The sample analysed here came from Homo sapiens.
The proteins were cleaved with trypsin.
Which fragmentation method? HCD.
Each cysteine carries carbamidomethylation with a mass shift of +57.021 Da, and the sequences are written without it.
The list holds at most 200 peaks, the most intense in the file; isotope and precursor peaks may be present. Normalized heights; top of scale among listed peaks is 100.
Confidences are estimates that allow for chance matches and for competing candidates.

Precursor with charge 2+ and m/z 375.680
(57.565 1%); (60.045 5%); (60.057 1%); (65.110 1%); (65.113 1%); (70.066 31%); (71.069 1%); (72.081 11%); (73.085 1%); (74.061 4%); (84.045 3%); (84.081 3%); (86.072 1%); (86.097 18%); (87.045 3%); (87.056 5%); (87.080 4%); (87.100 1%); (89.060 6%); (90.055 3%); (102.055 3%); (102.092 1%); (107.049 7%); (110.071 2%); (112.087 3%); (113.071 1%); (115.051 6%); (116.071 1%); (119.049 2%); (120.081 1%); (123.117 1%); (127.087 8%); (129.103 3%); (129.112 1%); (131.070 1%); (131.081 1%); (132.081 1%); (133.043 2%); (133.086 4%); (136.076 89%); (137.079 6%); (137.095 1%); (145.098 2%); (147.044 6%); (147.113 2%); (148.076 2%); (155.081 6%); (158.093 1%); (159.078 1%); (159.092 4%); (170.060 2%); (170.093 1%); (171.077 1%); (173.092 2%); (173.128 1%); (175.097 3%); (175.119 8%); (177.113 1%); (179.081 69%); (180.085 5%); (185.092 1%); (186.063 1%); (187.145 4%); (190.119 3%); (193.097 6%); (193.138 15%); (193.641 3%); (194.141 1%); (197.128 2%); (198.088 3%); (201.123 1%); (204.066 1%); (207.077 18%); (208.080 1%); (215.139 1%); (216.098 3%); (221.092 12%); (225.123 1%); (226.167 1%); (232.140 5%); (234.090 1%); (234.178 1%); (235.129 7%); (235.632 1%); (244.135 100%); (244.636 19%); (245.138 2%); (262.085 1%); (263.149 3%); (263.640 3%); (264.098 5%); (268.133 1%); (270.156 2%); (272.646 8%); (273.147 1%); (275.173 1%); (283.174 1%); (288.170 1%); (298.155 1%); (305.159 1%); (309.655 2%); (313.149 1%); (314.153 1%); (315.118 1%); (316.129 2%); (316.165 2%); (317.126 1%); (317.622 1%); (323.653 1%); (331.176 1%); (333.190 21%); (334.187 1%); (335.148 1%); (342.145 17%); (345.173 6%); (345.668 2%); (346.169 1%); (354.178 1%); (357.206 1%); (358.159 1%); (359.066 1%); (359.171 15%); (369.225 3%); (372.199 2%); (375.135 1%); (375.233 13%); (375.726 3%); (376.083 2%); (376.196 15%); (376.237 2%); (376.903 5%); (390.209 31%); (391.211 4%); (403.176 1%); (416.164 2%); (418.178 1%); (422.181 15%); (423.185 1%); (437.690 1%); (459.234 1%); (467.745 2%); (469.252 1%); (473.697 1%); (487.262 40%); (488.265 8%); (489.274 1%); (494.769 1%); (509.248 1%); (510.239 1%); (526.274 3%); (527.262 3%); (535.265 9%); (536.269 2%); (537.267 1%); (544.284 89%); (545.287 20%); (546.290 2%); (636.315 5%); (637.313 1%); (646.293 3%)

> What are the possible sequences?
#1 (+43.01)-YGPGTGR (prob. 85%)

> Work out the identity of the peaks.
* 70.066 = P immonium
* 71.069 = P immonium+i
* 74.061 = T immonium
* 112.087 = R-NH3 immonium
* 127.087 = int(GP-CO)
* 129.112 = R immonium
* 131.081 = int(GT-CO)
* 136.076 = Y immonium
* 137.079 = Y immonium+i
* 155.081 = int(GP)
* 158.093 = y1-NH3
* 159.078 = int(GT)
* 175.119 = y1
* 179.081 = a1
* 180.085 = a1+i
* 198.088 = int(GTG-H2O)
* 207.077 = b1
* 208.080 = b1+i
* 216.098 = int(GTG)
* 232.140 = y2
* 235.129 = y5-H2O^2
* 235.632 = y5-H2O^2+i
* 244.135 = y5^2
* 244.636 = y5^2+i
* 245.138 = y5^2+2i
* 263.640 = y6-H2O^2
* 264.098 = b2
* 272.646 = y6^2
* 273.147 = y6^2+i
* 313.149 = int(GPGT)
* 316.165 = y3-NH3
* 333.190 = y3
* 372.199 = y4-H2O
* 390.209 = y4
* 391.211 = y4+i
* 469.252 = y5-H2O
* 487.262 = y5
* 488.265 = y5+i
* 526.274 = y6-H2O
* 527.262 = y6-NH3
* 544.284 = y6
* 545.287 = y6+i
* 546.290 = y6+2i

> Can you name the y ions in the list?
y1, y2, y3, y4, y5 and y6.

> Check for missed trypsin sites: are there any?
Zero missed sites.

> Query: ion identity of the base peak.
Peak m/z 244.135 -> y5^2: the last 5 residues (PGTGR), charge 2+.